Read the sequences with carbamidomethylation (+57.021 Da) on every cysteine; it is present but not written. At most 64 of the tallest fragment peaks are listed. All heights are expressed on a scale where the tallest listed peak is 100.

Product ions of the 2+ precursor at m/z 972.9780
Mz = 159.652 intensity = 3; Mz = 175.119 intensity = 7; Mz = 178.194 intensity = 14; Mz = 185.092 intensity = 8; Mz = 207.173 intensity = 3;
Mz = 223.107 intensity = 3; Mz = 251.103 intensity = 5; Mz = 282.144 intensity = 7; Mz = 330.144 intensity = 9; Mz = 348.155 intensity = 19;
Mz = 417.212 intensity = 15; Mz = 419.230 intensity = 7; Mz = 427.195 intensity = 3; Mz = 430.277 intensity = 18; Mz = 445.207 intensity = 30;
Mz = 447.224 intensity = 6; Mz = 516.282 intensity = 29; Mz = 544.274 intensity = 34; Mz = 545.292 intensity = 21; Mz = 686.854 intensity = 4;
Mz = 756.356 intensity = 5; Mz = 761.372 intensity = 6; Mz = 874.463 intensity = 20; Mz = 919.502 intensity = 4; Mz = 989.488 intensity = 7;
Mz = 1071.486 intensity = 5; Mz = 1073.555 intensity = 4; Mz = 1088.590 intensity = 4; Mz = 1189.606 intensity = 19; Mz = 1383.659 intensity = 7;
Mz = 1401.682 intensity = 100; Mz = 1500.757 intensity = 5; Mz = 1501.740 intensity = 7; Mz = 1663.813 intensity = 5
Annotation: y1+ +R (175.119), y4+ +ALA (430.277), y7+ +TDD (761.372), y8+ +L (874.463), y9+ +D (989.488), y11+ +TV (1189.606), y13+ +PD (1401.682), y14+ +V (1500.757), y15+ +Y (1663.813), b3+ +PPS (282.144), b4+ +Y (445.207), b5+ +V (544.274), b7+ +PD (756.356), b10+ +TVD (1071.486), y13-H2O+ (1383.659), b4-H2O+ (427.195), a4+ (417.212), a5+ (516.282), int. PS (185.092), int. SY-CO (223.107), int. SY (251.103), int. PSY-H2O (330.144), int. PSY (348.155), int. PSYV (447.224)
Leading candidate: PPSYVPDTVDLTDDALAR (almost certain)
PTMs: none
Molecular formula: C85H133N21O31
Monoisotopic mass: 1943.9476 Da
Precursor error: -3.2 ppm
Explained intensity: 84%
Backbone bonds with an ion: 9 of 17
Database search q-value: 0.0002
Species: Homo sapiens
Observed mass: 1943.941 Da
Stretches of unproven order: P1-S3, P6-D7, T8-V9, T12-D14, A15-A17

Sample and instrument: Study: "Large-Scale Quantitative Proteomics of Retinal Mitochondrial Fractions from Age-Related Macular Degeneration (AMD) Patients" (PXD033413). The sample derives from Homo sapiens. The sample: material: retinal pigment epithelium, organelle-enriched fraction; clinical group: no AMD (Minnesota Grading System stage 1). For digestion, trypsin was used. These spectra were measured on Orbitrap Fusion Lumos.